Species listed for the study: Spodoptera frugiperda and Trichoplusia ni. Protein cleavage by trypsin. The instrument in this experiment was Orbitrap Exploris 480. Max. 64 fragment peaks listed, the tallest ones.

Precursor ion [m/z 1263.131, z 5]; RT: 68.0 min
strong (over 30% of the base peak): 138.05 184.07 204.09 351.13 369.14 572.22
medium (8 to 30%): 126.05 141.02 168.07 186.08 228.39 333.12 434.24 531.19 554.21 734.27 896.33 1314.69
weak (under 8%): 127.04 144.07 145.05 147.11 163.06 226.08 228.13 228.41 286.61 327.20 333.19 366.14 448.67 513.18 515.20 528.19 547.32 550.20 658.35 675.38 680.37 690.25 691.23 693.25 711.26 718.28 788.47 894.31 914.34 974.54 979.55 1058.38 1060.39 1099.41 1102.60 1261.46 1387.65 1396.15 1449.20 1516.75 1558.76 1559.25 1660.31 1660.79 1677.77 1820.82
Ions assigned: y1 at 147.11, y2 at 333.19, y3 at 434.24, y4 at 547.32, y5 at 675.38, y6 at 788.47, y7 at 974.54, y8 at 1102.60, y10 at 1314.69, y12 at 1516.75, y15 at 1820.82, b2 at 228.13, b3 at 327.20, b7 at 680.37, b10 at 979.55, y5-17 at 658.35, ox HexNAc fragment at 138.05, ox HexNAc fragment at 144.07, ox HexNAc-2H2O at 168.07, ox HexNAc-H2O at 186.08, ox HexNAc at 204.09, ox HexHexNAc at 366.14, ox Hex2HexNAc at 528.19, Y1^2 at 1558.76, Y2^2 at 1660.31, Y1^2 M+1 at 1559.25, Y2^2 M+1 at 1660.79
Candidates: {"LNVPANASVLNGSC[Carbamidomethyl]SDPDQWIQITWK, glycosylated (about 3397 Da of glycan, composition uncertain), taking the precursor as the M+1 isotope peak": 0.90}